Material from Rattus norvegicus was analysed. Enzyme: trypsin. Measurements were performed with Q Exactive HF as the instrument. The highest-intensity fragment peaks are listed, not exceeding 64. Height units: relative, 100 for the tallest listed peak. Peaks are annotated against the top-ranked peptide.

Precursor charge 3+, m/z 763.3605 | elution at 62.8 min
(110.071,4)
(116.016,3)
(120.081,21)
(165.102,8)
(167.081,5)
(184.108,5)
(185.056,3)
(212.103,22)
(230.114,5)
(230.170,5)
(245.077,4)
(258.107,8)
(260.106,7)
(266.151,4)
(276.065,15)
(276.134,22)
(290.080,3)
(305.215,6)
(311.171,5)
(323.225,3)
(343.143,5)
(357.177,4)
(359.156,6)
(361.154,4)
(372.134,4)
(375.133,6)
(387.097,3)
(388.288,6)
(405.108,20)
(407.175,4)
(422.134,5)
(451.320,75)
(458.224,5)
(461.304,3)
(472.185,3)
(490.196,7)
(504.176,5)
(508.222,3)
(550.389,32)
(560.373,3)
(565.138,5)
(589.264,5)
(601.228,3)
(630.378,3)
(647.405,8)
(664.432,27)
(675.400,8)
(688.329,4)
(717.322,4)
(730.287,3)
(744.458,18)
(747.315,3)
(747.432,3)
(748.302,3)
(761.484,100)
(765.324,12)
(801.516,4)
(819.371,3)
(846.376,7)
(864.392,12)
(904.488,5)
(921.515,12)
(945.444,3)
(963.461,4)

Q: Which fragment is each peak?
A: 451.32 -> y1 +K[+304.2071], 550.39 -> y2 +V, 664.43 -> y3 +N, 761.48 -> y4 +P, 921.52 -> y5 +C[+57.0215], 276.13 -> b2 +FQ, 407.18 -> b3 +M, 508.22 -> b4 +T, 765.32 -> b6 +QE, 864.39 -> b7 +V, 963.46 -> b8 +V, 647.41 -> y3-17, 744.46 -> y4-17, 904.49 -> y5-17, 747.32 -> b6-18, 748.30 -> b6-17, 846.38 -> b7-18, 945.44 -> b8-18, 184.11 -> int(PN-28), 212.10 -> int(PN), 230.11 -> int(TQ), 245.08 -> int(DE), 258.11 -> int(QE), 260.11 -> int(QM), 276.07 -> int(C[+57.0215]D), 290.08 -> int(EC[+57.0215]), 311.17 -> int(PNV), 343.14 -> int(QMT-18), 357.18 -> int(QEV), 359.16 -> int(TQE), 361.15 -> int(QMT), 372.13 -> int(C[+57.0215]PN), 375.13 -> int(VC[+57.0215]D), 387.10 -> int(C[+57.0215]DE-18), 405.11 -> int(C[+57.0215]DE), 458.22 -> int(TQEV), 490.20 -> int(MTQE), 504.18 -> int(VC[+57.0215]DE), 565.14 -> int(C[+57.0215]DEC[+57.0215]), 120.08 -> immonium F, 305.22 -> intact tag

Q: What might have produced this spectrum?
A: FQMTQEVVC[+57.0215]DEC[+57.0215]PNVK[+304.2071]
Confidence: 99%
Lower-ranked matches: none in contention

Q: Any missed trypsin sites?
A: No missed sites.

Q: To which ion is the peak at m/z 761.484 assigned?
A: m/z 761.484 is y4: the last 4 residues (PNVK), charge 1+.

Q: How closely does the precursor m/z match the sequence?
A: Using the theoretical m/z of 763.3609, one obtains an error of -0.5 ppm.